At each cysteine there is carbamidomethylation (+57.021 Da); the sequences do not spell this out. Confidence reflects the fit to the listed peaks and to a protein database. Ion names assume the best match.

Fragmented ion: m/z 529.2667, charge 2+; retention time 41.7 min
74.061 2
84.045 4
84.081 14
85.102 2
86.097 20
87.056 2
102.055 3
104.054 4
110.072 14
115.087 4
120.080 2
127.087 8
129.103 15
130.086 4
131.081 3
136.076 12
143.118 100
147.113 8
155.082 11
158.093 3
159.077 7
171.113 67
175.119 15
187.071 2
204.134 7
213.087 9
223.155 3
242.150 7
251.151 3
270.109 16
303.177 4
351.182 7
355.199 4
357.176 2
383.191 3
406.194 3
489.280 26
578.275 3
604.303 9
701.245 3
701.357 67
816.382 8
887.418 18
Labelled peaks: [(143.118, "a2"), (701.357, "y6"), (171.113, "b2"), (489.280, "y4"), (887.418, "y8"), (175.119, "y1"), (604.303, "y5"), (213.087, "DP internal"), (816.382, "y7"), (351.182, "y6++"), (159.077, "AD-CO internal"), (242.150, "b3"), (303.177, "y2"), (84.045, "immonium Q-NH3"), (383.191, "VADP internal"), (158.093, "y1-NH3"), (187.071, "AD internal"), (357.176, "b4")]
Plausible peptides:
- AVADPDVSQR (confidence 99%)
Molecular formula: C43H72N14O17
Calculated mass: 1056.5200 Da
Precursor mass error: -1.1 ppm
Share of listed intensity explained: 68%
Species: Glycine max
Measured neutral mass: 1056.519 Da
Residues whose order the peaks leave open: A1-V2, V7-S8

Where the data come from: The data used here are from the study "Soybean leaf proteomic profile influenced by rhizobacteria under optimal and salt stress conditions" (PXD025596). The material is from Glycine max. Leaf protein extracted with a plant total protein kit after methanol/acetone washes, tryptic digestion, shotgun LC-MS/MS on Orbitrap, Mascot search against soybean RefSeq. Sample details: material: leaf; setting: growth chamber, vermiculite; time: 28 days after planting. The protease here was trypsin. The data come from Q Exactive HF.